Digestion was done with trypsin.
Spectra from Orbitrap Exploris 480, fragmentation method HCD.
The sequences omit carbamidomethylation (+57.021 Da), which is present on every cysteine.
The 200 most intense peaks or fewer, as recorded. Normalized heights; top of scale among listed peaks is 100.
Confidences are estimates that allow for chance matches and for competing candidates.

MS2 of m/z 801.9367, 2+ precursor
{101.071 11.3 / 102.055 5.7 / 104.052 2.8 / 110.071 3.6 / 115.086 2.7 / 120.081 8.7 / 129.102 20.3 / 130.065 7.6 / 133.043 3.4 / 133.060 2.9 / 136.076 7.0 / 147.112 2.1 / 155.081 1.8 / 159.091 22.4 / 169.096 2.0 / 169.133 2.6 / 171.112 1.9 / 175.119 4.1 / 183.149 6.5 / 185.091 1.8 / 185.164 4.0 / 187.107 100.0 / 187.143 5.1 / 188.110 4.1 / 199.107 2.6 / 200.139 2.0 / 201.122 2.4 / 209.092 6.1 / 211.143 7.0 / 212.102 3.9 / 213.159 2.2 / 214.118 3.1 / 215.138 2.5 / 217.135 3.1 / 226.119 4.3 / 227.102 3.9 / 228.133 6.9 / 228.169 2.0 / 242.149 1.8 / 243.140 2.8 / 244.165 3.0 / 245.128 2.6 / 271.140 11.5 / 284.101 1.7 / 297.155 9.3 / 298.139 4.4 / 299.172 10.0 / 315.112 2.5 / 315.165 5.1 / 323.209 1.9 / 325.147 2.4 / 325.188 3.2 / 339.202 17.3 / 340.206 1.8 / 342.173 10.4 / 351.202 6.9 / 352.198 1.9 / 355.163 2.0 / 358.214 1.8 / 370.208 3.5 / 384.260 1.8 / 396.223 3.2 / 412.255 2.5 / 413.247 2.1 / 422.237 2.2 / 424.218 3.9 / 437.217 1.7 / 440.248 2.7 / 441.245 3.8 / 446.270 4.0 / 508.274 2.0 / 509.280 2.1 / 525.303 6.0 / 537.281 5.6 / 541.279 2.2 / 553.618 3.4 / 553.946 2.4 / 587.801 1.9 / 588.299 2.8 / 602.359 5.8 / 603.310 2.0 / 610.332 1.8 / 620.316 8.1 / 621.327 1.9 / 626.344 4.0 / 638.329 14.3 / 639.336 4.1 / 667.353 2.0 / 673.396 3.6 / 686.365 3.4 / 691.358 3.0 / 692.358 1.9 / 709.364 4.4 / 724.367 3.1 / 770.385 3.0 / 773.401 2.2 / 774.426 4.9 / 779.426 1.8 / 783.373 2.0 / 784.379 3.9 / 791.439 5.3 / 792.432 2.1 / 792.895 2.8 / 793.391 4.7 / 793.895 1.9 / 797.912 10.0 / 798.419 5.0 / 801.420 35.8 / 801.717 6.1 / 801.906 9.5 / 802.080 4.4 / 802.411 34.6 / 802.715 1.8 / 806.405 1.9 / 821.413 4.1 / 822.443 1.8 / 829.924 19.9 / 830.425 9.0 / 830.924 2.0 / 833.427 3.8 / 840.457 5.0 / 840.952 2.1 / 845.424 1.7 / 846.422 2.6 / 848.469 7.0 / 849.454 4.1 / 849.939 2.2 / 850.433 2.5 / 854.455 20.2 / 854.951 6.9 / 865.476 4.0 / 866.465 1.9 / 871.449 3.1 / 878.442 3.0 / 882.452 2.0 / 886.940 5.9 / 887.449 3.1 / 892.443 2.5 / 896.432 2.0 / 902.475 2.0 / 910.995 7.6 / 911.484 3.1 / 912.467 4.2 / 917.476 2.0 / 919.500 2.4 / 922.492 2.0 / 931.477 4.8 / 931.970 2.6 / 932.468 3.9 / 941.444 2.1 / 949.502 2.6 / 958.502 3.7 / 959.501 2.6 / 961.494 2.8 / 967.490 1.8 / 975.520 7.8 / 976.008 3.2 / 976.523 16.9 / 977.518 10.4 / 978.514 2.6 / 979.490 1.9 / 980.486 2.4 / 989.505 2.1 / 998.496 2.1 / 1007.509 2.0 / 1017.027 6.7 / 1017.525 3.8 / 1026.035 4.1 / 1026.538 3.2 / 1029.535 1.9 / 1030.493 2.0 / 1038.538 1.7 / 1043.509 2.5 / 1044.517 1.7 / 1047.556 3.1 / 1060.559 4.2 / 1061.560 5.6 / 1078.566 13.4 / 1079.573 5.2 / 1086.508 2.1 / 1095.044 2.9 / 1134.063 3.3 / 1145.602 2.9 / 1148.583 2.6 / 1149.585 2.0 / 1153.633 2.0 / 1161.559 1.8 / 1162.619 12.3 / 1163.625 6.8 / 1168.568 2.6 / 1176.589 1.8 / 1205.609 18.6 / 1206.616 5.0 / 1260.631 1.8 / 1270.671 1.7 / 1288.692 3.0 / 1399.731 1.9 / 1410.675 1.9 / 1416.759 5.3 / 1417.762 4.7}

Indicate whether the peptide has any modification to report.
Modifications to report: none.

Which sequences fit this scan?
VNGVAPGPVWTPIQPA, 0.99

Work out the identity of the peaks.
y2+	187.107
y3+	315.165
y5+	525.303
y6+	626.344
y8+	911.484
y11+	1162.619
b2+	214.118
b3+	271.140
b4+	370.208
b5+	441.245
b9+	791.439
b11+	1078.566
b13+	1288.692
b14+	1416.759
y2-H2O+	169.096
y3-H2O+	297.155
y3-NH3+	298.139
y5-NH3+	508.274
y10-H2O+	1047.556
y11-NH3+	1145.602
b4-H2O+	352.198
b5-NH3+	424.218
b11-H2O+	1060.559
b14-NH3+	1399.731
a5+	413.247
APG internal	226.119
GVA internal	228.133
GVAP internal	325.188
PIQ internal	339.202
PGPV internal	351.202
TPIQ internal	440.248
PGPVW internal	537.281
PGPVWT internal	638.329
imm(Q)	101.071
imm(W)	159.091
y2+ M+1	188.110
PIQ internal M+1	340.206
PGPVWT internal M+1	639.336
b11+ M+1	1079.573
y11+ M+1	1163.625
b14+ M+1	1417.762

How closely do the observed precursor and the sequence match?
+1.4 ppm, based on a calculated m/z of 801.9356.

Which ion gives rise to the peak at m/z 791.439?
The ion b9+ gives the peak at m/z 791.439; it corresponds to the first 9 residues (VNGVAPGPV), charge 1+.

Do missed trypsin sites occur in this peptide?
Missed sites: 0.